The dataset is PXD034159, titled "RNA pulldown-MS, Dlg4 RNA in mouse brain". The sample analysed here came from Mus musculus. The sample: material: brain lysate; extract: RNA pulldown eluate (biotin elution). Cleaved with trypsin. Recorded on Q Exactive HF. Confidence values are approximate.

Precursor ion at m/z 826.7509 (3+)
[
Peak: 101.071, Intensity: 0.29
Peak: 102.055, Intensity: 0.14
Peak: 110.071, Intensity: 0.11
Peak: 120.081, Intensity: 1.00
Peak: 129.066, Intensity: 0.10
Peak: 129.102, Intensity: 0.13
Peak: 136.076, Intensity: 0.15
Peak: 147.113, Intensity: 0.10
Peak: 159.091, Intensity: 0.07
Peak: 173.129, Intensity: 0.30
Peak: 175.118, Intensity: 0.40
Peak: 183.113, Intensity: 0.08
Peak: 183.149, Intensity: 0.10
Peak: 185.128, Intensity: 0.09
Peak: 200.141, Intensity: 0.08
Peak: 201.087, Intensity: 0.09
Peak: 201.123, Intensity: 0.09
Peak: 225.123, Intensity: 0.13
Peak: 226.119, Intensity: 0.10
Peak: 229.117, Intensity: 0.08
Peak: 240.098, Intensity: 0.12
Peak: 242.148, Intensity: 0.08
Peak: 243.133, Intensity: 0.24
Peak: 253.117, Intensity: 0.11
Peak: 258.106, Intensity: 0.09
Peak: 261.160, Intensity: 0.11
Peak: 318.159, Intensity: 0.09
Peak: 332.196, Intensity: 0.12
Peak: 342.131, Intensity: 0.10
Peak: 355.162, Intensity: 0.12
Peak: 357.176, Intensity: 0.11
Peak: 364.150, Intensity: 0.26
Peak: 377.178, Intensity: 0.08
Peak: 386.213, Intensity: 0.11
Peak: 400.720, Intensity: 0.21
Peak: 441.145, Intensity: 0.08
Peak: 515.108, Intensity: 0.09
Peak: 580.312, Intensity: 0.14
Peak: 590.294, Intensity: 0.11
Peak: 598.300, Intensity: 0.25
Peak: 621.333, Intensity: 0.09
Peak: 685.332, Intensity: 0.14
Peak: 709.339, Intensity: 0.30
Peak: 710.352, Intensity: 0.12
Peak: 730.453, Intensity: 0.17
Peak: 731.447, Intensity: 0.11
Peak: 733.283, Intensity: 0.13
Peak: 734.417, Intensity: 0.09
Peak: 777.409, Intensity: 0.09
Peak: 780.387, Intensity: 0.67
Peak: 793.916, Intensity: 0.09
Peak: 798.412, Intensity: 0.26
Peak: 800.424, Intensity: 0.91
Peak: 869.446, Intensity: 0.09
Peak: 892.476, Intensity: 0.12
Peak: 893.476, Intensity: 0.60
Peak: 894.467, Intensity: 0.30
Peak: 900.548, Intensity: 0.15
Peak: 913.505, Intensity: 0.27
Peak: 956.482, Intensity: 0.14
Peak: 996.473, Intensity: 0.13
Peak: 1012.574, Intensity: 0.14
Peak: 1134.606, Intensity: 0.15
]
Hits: {"LENPQEWVGQVEISALSLM(ox)YR": 0.90}
Mods: oxidation on M19 | Calculated mass: 2477.2261 Da | Explained intensity: 25% | Backbone bonds with an ion: 9 of 20 | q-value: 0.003 | Protein: OTU domain-containing protein 4 (Otud4, B2RRE7) | Organism: Mus musculus | Measured neutral mass: 2477.231 Da | Order not fixed by the main ion series: L1-E2, P4-V8, G9-I13, L18-Y20
Labelled peaks:
[
Peak: 101.071, Intensity: 0.29 (immonium Q)
Peak: 102.055, Intensity: 0.14 (immonium E)
Peak: 110.071, Intensity: 0.11 (?)
Peak: 120.081, Intensity: 1.00 (?)
Peak: 129.066, Intensity: 0.10 (?)
Peak: 129.102, Intensity: 0.13 (?)
Peak: 136.076, Intensity: 0.15 (immonium Y)
Peak: 147.113, Intensity: 0.10 (?)
Peak: 159.091, Intensity: 0.07 (immonium W)
Peak: 173.129, Intensity: 0.30 (?)
Peak: 175.118, Intensity: 0.40 (y1)
Peak: 183.113, Intensity: 0.08 (?)
Peak: 183.149, Intensity: 0.10 (?)
Peak: 185.128, Intensity: 0.09 (?)
Peak: 200.141, Intensity: 0.08 (?)
Peak: 201.087, Intensity: 0.09 (?)
Peak: 201.123, Intensity: 0.09 (?)
Peak: 225.123, Intensity: 0.13 (b2-H2O)
Peak: 226.119, Intensity: 0.10 (?)
Peak: 229.117, Intensity: 0.08 (?)
Peak: 240.098, Intensity: 0.12 (?)
Peak: 242.148, Intensity: 0.08 (?)
Peak: 243.133, Intensity: 0.24 (b2)
Peak: 253.117, Intensity: 0.11 (?)
Peak: 258.106, Intensity: 0.09 (?)
Peak: 261.160, Intensity: 0.11 (?)
Peak: 318.159, Intensity: 0.09 (?)
Peak: 332.196, Intensity: 0.12 (?)
Peak: 342.131, Intensity: 0.10 (?)
Peak: 355.162, Intensity: 0.12 (?)
Peak: 357.176, Intensity: 0.11 (b3)
Peak: 364.150, Intensity: 0.26 (?)
Peak: 377.178, Intensity: 0.08 (?)
Peak: 386.213, Intensity: 0.11 (?)
Peak: 400.720, Intensity: 0.21 (?)
Peak: 441.145, Intensity: 0.08 (?)
Peak: 515.108, Intensity: 0.09 (?)
Peak: 580.312, Intensity: 0.14 (?)
Peak: 590.294, Intensity: 0.11 (?)
Peak: 598.300, Intensity: 0.25 (y4)
Peak: 621.333, Intensity: 0.09 (y5-CH4SO)
Peak: 685.332, Intensity: 0.14 (y5)
Peak: 709.339, Intensity: 0.30 (?)
Peak: 710.352, Intensity: 0.12 (?)
Peak: 730.453, Intensity: 0.17 (?)
Peak: 731.447, Intensity: 0.11 (?)
Peak: 733.283, Intensity: 0.13 (?)
Peak: 734.417, Intensity: 0.09 (y6-CH4SO)
Peak: 777.409, Intensity: 0.09 (?)
Peak: 780.387, Intensity: 0.67 (?)
Peak: 793.916, Intensity: 0.09 (?)
Peak: 798.412, Intensity: 0.26 (y6)
Peak: 800.424, Intensity: 0.91 (?)
Peak: 869.446, Intensity: 0.09 (y7)
Peak: 892.476, Intensity: 0.12 (?)
Peak: 893.476, Intensity: 0.60 (?)
Peak: 894.467, Intensity: 0.30 (?)
Peak: 900.548, Intensity: 0.15 (?)
Peak: 913.505, Intensity: 0.27 (?)
Peak: 956.482, Intensity: 0.14 (y8)
Peak: 996.473, Intensity: 0.13 (b8)
Peak: 1012.574, Intensity: 0.14 (?)
Peak: 1134.606, Intensity: 0.15 (y10-CH4SO)
]